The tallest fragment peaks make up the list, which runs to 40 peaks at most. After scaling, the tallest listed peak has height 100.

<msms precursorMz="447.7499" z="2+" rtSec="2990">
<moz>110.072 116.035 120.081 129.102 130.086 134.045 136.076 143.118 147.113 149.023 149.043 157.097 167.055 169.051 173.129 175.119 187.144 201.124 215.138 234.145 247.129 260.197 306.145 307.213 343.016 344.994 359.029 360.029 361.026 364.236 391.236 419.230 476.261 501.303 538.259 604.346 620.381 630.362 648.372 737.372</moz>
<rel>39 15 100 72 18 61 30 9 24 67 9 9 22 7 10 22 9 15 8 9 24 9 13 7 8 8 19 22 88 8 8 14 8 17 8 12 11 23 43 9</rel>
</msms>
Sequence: KTITGFLD [fair, 65%]
Observed mass: 893.485 Da
Annotation: 120.08 immonium F, 134.05 y(1), 648.37 b(6), 247.13 y(2), 630.36 b(6)-H2O, 501.30 b(5), 116.04 y(1)-H2O, 419.23 internal-ITGF, 306.15 internal-TGF, 620.38 a(6)

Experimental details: Sample: Drosophila melanogaster. Digested with trypsin. The peptide ions were fragmented by HCD; the mass spectrometer was Q Exactive.